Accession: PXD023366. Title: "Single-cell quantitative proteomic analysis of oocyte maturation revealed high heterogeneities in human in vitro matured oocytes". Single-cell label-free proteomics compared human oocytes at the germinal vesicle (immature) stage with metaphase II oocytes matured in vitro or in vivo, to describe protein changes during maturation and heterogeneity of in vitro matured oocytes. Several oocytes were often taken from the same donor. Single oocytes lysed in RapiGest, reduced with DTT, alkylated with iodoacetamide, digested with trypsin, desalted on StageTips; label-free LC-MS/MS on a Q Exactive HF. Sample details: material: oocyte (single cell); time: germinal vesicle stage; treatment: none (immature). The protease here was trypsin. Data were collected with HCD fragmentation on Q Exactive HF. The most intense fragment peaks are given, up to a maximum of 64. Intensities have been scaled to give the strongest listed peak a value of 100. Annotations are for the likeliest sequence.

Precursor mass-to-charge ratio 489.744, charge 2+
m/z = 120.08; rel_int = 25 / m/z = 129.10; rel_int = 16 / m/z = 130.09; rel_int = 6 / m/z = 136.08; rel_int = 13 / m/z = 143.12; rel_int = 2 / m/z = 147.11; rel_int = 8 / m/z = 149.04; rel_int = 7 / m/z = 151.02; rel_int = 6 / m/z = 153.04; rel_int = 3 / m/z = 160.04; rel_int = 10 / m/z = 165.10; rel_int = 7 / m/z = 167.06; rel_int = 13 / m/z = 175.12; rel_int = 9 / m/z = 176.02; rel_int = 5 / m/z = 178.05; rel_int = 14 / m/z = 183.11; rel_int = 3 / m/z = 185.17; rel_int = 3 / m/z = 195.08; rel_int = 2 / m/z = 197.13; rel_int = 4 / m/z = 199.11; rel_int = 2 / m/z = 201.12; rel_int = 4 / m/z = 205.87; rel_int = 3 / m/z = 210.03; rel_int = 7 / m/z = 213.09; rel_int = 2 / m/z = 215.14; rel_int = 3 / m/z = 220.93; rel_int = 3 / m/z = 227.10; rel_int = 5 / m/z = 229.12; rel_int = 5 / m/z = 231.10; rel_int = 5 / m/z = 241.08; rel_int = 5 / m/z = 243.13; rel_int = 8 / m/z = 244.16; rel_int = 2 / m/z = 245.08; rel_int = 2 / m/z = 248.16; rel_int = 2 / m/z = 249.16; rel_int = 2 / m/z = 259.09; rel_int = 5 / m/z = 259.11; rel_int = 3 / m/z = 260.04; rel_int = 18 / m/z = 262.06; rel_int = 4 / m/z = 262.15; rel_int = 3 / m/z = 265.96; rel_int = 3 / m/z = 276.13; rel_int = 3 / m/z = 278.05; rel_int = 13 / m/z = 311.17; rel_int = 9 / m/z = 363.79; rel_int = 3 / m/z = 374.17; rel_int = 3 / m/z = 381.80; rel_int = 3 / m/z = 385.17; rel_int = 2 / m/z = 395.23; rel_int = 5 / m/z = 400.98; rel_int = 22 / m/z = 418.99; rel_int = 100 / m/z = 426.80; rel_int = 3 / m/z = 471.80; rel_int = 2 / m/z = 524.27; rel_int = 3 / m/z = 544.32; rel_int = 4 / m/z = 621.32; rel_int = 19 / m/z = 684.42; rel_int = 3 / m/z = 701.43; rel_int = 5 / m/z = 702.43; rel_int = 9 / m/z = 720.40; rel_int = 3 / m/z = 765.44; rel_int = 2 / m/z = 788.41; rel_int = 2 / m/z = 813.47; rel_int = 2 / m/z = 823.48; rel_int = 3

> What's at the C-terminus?
Lysine, i.e. K.

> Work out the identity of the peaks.
147.11 is y1, 248.16 is y2, 395.23 is y3, 524.27 is y4, 621.32 is y5, 311.17 is y5²⁺, 720.40 is y6, 259.09 is b2, 129.10 is y1-H2O, 130.09 is y1-NH3, 241.08 is b2-H2O, 231.10 is a2, 374.17 is internal-PEF, 120.08 is Imm-F

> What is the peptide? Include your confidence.
EEVPEFTK
Confidence: 0.99
Runners-up: n/a